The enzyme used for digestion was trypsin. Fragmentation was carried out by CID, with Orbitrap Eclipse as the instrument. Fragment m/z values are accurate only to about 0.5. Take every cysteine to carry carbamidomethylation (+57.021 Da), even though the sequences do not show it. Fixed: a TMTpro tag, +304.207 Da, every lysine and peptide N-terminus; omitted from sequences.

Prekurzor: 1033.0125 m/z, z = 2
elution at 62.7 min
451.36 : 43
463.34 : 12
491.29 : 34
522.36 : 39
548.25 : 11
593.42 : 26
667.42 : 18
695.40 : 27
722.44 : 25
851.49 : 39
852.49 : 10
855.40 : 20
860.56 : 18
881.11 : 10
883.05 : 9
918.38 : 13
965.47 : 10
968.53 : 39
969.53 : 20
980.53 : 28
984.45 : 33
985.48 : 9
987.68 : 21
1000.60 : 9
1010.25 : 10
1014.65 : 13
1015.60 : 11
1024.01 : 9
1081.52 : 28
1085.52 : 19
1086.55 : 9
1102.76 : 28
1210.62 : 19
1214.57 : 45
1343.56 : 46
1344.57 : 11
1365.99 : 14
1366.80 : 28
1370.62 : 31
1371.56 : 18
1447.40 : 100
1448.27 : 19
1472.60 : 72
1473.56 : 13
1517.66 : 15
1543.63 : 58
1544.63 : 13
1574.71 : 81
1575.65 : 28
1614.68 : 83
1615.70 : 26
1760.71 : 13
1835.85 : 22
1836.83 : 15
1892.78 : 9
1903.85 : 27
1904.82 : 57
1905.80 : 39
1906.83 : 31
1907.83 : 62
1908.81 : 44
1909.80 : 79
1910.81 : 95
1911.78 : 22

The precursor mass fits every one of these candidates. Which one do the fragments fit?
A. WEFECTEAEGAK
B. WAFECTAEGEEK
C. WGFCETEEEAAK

Option C: WGFCETEEEAAK. Match counts for b and y ions: 6 for A, 4 for B and 22 for C.

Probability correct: 99%
Peaks accounted for: 451.36 (y1); 463.34 (a1); 491.29 (b1); 522.36 (y2); 548.25 (b2); 593.42 (y3); 667.42 (a3); 695.40 (b3); 722.44 (y4); 851.49 (y5); 852.49 (y5 M+1); 855.40 (b4); 980.53 (y6); 984.45 (b5); 985.48 (b5 M+1); 1024.01 (prec-H2O²⁺); 1081.52 (y7); 1085.52 (b6); 1086.55 (b6 M+1); 1210.62 (y8); 1214.57 (b7); 1343.56 (b8); 1344.57 (b8 M+1); 1370.62 (y9); 1371.56 (y9 M+1); 1472.60 (b9); 1473.56 (b9 M+1); 1517.66 (y10); 1543.63 (b10); 1544.63 (b10 M+1); 1574.71 (y11); 1575.65 (y11 M+1); 1614.68 (b11); 1615.70 (b11 M+1)